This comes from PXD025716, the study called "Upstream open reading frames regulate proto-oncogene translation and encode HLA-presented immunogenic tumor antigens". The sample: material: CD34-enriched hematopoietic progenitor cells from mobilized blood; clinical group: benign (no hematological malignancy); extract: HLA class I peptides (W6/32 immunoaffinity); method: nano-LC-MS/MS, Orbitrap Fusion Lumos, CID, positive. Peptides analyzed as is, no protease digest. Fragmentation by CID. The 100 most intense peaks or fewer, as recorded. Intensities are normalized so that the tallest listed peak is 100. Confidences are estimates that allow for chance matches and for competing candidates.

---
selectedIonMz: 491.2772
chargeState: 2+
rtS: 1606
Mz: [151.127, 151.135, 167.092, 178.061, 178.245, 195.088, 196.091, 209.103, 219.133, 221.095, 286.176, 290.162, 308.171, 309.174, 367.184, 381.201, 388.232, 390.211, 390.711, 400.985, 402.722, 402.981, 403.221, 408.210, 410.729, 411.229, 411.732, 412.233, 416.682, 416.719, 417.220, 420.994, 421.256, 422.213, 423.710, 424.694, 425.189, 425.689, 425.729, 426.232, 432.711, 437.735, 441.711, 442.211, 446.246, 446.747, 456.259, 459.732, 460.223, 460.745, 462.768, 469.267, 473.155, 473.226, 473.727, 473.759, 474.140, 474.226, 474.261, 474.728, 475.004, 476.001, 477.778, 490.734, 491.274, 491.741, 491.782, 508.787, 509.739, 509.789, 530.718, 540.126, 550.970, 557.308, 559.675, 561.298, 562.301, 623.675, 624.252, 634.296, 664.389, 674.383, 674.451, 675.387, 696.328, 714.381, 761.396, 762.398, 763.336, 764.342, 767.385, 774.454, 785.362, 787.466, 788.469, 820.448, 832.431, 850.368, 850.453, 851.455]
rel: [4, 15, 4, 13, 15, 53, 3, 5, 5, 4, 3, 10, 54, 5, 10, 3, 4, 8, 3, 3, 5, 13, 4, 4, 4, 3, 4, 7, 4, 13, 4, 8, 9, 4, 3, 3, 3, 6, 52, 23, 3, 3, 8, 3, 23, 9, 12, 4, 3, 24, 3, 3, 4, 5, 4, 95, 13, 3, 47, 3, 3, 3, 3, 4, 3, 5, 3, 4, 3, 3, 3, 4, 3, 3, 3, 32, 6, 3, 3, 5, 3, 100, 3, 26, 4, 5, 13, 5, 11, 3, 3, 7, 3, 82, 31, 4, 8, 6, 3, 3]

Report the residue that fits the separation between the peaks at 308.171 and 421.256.
The residue matching the gap of 113.085 is leucine or isoleucine (L/I), residue mass 113.084.

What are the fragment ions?
561.298 → y5
674.383 → y6 +I
787.466 → y7 +I
462.768 → y8^2+ +H
195.088 → b2 +GH
308.171 → b3 +I
421.256 → b4 +I
664.389 → b6 +SR
390.211 → b7^2+ +D
850.453 → b8 +A
425.729 → b8^2+
456.259 → y4-18
290.162 → b3-18
167.092 → a2
491.274 → precursor^2+
196.091 → b2 M+1
309.174 → b3 M+1
390.711 → b7^2+ M+1
426.232 → b8^2+ M+1
562.301 → y5 M+1
675.387 → y6 M+1
788.469 → y7 M+1
851.455 → b8 M+1

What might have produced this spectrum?
GHIISRDAL
Confidence: 99%
Lower-ranked matches: n/a

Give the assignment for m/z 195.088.
The ion observed at m/z 195.088 is b2. It represents the first 2 residues (GH), charge 1+.

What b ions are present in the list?
b2, b3, b4, b6, b7 and b8.

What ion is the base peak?
That's y6 at m/z 674.383, in other words the last 6 residues (ISRDAL), charge 1+.